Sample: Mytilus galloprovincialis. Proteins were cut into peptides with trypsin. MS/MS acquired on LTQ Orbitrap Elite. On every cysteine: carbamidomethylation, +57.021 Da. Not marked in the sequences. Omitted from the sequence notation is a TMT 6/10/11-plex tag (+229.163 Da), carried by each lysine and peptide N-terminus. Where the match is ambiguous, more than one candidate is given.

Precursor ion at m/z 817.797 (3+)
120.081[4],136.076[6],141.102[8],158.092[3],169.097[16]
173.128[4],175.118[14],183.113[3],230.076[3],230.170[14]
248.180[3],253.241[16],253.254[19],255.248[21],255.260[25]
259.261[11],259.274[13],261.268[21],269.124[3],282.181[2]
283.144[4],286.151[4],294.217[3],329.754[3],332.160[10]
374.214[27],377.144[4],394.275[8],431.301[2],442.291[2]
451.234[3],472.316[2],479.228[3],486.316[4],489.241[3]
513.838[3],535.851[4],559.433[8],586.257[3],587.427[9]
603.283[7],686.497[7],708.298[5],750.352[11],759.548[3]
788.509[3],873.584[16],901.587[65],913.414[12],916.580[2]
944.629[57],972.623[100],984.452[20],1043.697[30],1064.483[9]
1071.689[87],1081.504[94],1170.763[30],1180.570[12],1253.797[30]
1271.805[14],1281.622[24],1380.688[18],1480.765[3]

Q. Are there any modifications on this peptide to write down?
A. Nope.

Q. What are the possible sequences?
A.
* KVTNAVVTVPAYFNDAQR (confidence 99%)

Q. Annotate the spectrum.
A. 175.12 (y1 +R) | 374.21 (y3 +AQ) | 489.24 (y4 +D) | 603.28 (y5 +N) | 750.35 (y6 +F) | 913.41 (y7 +Y) | 984.45 (y8 +A) | 1081.50 (y9 +P) | 1180.57 (y10 +V) | 1281.62 (y11 +T) | 1380.69 (y12 +V) | 587.43 (b1 +K) | 294.22 (b1^2+) | 686.50 (b2 +V) | 394.28 (b3^2+ +T) | 901.59 (b4 +N) | 972.62 (b5 +A) | 1071.69 (b6 +V) | 1170.76 (b7 +V) | 1271.81 (b8 +T) | 158.09 (y1-NH3) | 286.15 (y2-NH3) | 586.26 (y5-NH3) | 1064.48 (y9-NH3) | 442.29 (b4-H2O^2+) | 1253.80 (b8-H2O) | 559.43 (a1) | 759.55 (a3) | 944.63 (a5) | 1043.70 (a6) | 141.10 (int PA-CO) | 169.10 (int PA) | 230.08 (int ND) | 332.16 (int PAY) | 377.14 (int FND) | 479.23 (int PAYF) | 708.30 (int PAYFND) | 120.08 (immonium F) | 136.08 (immonium Y) | 230.17 (tag ion)